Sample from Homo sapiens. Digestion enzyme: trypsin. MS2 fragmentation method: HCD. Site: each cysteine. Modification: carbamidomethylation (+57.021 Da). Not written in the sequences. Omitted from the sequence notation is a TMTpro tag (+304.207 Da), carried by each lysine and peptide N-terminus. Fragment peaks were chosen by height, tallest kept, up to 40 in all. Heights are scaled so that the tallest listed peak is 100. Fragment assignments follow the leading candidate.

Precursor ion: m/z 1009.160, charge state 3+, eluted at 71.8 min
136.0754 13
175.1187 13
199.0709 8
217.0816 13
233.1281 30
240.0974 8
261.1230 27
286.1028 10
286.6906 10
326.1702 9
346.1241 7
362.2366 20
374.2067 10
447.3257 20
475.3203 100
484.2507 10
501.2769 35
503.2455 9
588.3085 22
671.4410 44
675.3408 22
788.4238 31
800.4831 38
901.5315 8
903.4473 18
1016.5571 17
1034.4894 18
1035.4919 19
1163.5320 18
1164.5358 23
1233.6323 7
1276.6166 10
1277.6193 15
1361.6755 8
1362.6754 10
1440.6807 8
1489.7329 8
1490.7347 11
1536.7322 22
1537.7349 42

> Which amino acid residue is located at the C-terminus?
Arginine, symbol R.

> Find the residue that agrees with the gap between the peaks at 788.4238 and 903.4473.
The peaks are 115.0235 apart, matching aspartate (D) with residue mass 115.0269.

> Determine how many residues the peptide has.
The peptide is 24 residues long.

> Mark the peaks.
475.3203 b(2), 671.4410 b(4), 800.4831 b(5), 501.2769 y(4), 788.4238 y(7), 233.1281 internal PY-CO, 261.1230 internal PY, 1164.5358 y(10) 13C, 588.3085 y(5), 675.3408 y(6), 1536.7322 y(13), 362.2366 b(1), 447.3257 a(2), 1035.4919 y(9) 13C, 1163.5320 y(10), 1034.4894 y(9), 903.4473 y(8), 1016.5571 b(7), 136.0754 Imm-Y, 175.1187 y(1), 217.0816 internal TD, 1490.7347 b(11) 13C, 1362.6754 b(10) 13C, 484.2507 y(4)-NH3, 374.2067 internal PYL, 1276.6166 y(11), 326.1702 internal PVE, 503.2455 internal PYLE, 1489.7329 b(11), 1361.6755 b(10), 901.5315 b(6), 199.0709 internal TD-H2O, 346.1241 internal ETD

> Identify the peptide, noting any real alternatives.
1) GIPVETDSEEQPYLEMDLSSPQTR	very high, 99%